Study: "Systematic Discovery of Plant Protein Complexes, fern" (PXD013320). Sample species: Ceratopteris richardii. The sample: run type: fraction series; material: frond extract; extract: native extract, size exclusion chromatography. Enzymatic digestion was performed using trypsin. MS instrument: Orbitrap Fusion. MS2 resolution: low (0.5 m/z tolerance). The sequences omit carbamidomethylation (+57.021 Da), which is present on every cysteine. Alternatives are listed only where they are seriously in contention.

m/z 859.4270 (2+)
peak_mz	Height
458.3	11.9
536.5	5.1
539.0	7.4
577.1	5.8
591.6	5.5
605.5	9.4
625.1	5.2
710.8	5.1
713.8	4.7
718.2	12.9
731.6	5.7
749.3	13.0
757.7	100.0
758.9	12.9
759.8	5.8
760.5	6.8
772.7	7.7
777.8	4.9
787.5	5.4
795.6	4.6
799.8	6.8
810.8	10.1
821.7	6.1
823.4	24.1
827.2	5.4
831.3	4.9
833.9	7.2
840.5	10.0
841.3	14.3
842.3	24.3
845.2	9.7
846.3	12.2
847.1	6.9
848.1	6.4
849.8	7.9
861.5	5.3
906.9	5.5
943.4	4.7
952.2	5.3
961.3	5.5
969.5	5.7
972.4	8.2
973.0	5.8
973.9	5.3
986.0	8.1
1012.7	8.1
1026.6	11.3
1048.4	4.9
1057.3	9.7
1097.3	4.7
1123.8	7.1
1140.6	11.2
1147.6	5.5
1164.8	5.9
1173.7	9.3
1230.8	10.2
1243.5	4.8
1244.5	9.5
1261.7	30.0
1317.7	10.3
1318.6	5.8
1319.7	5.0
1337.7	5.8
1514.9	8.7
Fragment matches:
ion	m/z
y14 2+	757.7
b9	969.5
y9	1026.6
y10	1173.7
y11	1230.8
b12	1244.5
y12	1317.7
y12 isotope	1318.6
ID: GM(+15.99)PVSGFNYSTSTLLK [0.99]
Modified residues: oxidation on M2
Error: +0.1 ppm
Explained intensity: 26%
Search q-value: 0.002
Protein: Glucose-6-phosphate isomerase (KP509_23G051400, A0A8T2RZS7)
Position in protein: 531-546
Stretches of unproven order: G1-M2, P3-V4, N8-Y9, S10-S12, T13-K16